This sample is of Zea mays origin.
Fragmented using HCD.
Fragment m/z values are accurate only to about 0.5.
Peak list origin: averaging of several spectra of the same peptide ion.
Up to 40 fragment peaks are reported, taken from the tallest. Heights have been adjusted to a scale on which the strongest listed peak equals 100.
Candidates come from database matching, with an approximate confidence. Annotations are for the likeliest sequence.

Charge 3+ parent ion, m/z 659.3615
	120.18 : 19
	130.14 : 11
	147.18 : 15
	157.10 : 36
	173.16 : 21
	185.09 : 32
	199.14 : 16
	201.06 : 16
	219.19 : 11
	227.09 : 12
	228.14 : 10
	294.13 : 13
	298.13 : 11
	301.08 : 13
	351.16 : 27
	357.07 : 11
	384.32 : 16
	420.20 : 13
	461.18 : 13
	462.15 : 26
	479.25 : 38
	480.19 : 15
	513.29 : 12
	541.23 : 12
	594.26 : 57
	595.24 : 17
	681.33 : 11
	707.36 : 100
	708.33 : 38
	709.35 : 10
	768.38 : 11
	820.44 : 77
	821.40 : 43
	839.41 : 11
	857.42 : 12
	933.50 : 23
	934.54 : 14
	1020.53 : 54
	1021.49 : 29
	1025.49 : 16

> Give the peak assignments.
147.18 is y1 | 294.13 is y2 | 351.16 is y3 | 479.25 is y4 | 594.26 is y5 | 707.36 is y6 | 820.44 is y7 | 933.50 is y8 | 1020.53 is y9 | 185.09 is b2 | 298.13 is b3 | 541.23 is b5 | 857.42 is b9 | 130.14 is y1-17 | 461.18 is y4-18 | 462.15 is y4-17 | 681.33 is b7-18 | 768.38 is b8-18 | 839.41 is b9-18 | 420.20 is b9-18^2+ | 1025.49 is b11-18 | 157.10 is a2 | 513.29 is a5 or b11-18^2+ | 120.18 is imm. F | 480.19 is y4 iso1 | 595.24 is y5 iso1 | 708.33 is y6 iso1 | 821.40 is y7 iso1 | 934.54 is y8 iso1 | 1021.49 is y9 iso1

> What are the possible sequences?
1. ALINESASAVSLLLDQGFK (0.99)

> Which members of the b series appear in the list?
b2, b3, b5 and b9.